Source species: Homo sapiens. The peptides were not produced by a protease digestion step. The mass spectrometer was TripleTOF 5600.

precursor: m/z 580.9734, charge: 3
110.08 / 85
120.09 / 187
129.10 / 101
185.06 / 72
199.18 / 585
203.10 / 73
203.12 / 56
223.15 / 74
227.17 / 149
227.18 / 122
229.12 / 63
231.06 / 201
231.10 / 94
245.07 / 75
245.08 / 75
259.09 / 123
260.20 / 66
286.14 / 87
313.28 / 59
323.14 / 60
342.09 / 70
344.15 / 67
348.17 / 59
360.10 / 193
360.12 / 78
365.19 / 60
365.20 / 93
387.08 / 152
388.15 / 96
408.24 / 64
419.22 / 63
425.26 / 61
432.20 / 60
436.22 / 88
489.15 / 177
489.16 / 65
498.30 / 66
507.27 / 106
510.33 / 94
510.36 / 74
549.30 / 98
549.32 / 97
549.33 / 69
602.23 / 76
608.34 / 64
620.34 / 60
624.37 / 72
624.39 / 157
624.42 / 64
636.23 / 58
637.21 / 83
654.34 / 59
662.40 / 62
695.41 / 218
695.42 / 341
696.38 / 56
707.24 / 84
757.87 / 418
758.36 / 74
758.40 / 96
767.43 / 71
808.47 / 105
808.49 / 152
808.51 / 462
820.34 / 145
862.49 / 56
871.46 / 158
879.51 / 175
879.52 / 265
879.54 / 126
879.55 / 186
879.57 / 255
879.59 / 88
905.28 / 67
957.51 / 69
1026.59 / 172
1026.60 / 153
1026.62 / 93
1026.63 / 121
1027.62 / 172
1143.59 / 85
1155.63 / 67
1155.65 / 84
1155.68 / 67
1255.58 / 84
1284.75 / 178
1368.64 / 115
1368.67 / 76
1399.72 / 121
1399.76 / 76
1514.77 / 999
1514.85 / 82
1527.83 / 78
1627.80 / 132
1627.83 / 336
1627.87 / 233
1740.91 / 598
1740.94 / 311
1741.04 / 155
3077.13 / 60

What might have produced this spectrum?
LLDDEEFALANHLIK
ID confidence: 0.90

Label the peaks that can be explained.
510.33 y4, 624.39 y5, 695.42 y6, 808.51 y7, 879.54 y8, 1026.60 y9, 1155.65 y10, 1399.72 y12, 1514.77 y13, 757.87 y13(2+), 1627.83 y14, 227.17 b2, 1368.64 b12, 199.18 a2, 1740.91 precursor, 323.14 internal-ANH, 342.09 internal-DDE-H2O, 360.10 internal-DDE, 489.15 internal-DDEE

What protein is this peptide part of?
EH domain-containing protein 1 (EHD1, Q9H4M9), residues 495 to 509.

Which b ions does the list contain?
b2 and b12.

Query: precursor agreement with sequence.
Taking 580.9771 as the calculated m/z, the error equals -6.3 ppm.